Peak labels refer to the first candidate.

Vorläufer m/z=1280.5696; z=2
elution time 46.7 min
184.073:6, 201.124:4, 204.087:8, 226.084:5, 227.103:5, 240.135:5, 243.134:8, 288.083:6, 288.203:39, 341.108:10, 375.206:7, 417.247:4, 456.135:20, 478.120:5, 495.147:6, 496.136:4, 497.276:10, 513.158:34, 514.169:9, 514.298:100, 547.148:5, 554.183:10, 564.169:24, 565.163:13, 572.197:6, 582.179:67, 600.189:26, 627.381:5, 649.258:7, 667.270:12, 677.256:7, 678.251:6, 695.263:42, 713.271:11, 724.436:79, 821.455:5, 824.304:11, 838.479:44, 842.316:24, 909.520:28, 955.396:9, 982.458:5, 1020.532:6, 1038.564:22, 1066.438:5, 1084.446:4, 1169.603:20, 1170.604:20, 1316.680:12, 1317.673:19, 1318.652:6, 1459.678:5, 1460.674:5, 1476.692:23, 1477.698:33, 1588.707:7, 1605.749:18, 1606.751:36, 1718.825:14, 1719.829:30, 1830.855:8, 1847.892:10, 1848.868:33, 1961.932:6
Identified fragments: 201.124 internal SI, 226.084 b(2), 227.103 internal PE, 243.134 internal IE, 288.083 internal DDG, 288.203 y(2), 341.108 b(3), 417.247 y(3), 456.135 b(4), 495.147 b(5)-H2O, 496.136 b(5)-NH3, 497.276 y(4)-NH3, 513.158 b(5), 514.298 y(4), 572.197 a(6), 582.179 b(6)-H2O, 600.189 b(6), 627.381 y(5), 695.263 b(7)-H2O, 713.271 b(7), 724.436 y(6), 821.455 y(7)-NH3, 824.304 b(8)-H2O, 838.479 y(7), 842.316 b(8), 909.520 y(8), 955.396 b(9), 1020.532 y(9)-H2O, 1038.564 y(9), 1066.438 b(10)-H2O, 1084.446 b(10), 1169.603 y(10), 1170.604 y(10)+i, 1316.680 y(11), 1317.673 y(11)+i, 1459.678 y(12)-NH3, 1460.674 y(12)-NH3+i, 1476.692 y(12), 1477.698 y(12)+i, 1588.707 y(13)-NH3, 1605.749 y(13), 1718.825 y(14), 1830.855 y(15)-NH3, 1847.892 y(15)
Peptide: [Gln->pyro-Glu]-QNDDGSIELEC[Carbamidomethyl]FMEANPLPEIR
Certainty: 99%
PTMs: cyclisation to pyroglutamate on the N-terminus and carbamidomethylation on C11 | Elemental formula: C108H166N28O40S2 | Calculated monoisotopic mass: 2559.1258 Da | Precursor error: -0.4 ppm | Organism: Trichuris suis | Measured neutral mass: 2559.125 Da | Residues the ladder does not order: Q1-N2, I21-R22

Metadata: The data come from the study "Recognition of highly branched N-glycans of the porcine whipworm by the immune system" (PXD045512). Sample source (organism): Trichuris suis. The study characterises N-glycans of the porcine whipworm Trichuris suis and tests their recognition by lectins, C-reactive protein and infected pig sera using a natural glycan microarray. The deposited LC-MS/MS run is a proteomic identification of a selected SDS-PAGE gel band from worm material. Enzymatic digestion was performed using trypsin. Mass spectrometer: Q Exactive.